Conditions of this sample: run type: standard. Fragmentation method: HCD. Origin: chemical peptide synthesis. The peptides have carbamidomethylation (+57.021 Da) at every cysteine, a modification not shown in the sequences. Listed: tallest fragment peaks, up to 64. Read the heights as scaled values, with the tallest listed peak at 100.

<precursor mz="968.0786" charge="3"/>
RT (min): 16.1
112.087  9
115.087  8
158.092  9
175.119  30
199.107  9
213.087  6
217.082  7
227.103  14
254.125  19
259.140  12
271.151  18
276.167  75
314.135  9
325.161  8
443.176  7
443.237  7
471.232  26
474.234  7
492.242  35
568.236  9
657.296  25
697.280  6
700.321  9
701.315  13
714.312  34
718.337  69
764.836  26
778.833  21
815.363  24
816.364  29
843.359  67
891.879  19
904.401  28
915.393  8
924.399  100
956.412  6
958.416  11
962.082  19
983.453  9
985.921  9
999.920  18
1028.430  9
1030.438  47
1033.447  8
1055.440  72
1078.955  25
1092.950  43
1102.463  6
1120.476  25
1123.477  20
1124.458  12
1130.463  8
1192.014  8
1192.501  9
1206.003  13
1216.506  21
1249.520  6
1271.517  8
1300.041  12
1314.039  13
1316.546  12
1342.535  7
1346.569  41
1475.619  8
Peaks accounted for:
ion	m/z
y1	175.119
y2	276.167
y4	492.242
y6	718.337
y8	904.401
y9	1033.447
y10	1120.476
y11	1249.520
y12	1346.569
y13	1475.619
y14²⁺	816.364
y16²⁺	924.399
y18²⁺	1030.438
y20²⁺	1123.477
y22²⁺	1216.506
y24²⁺	1316.546
b3	271.151
b5	471.232
b7	657.296
b8	714.312
b9	843.359
b11	1055.440
b13	1271.517
b15²⁺	778.833
b17²⁺	891.879
b19²⁺	999.920
b20²⁺	1028.430
b21²⁺	1092.950
b23²⁺	1206.003
b25²⁺	1314.039
y1-NH3	158.092
y2-NH3	259.140
y4-H2O	474.234
y6-H2O	700.321
y6-NH3	701.315
y10-H2O	1102.463
y16-H2O²⁺	915.393
b3-NH3	254.125
b4-NH3	325.161
b12-H2O	1124.458
a5	443.237
a9	815.363
precursor-H2O³⁺	962.082
int(EP-CO)	199.107
int(PD)	213.087
int(SE)	217.082
int(EP)	227.103
int(PES)	314.135
int(EPES)	443.176
imm R-NH3	112.087
Sequences that fit:
  GGRAEGEGEPDSEREPESEGEPESETR 0.99
Modifications: none; Chemical formula: C113H176N36O54; Measured neutral mass: 2901.214 Da; Stretches of unproven order: G1-R3, A4-E5, G6-E7, P10-D11, S12-E13, P22-E23, S24-E25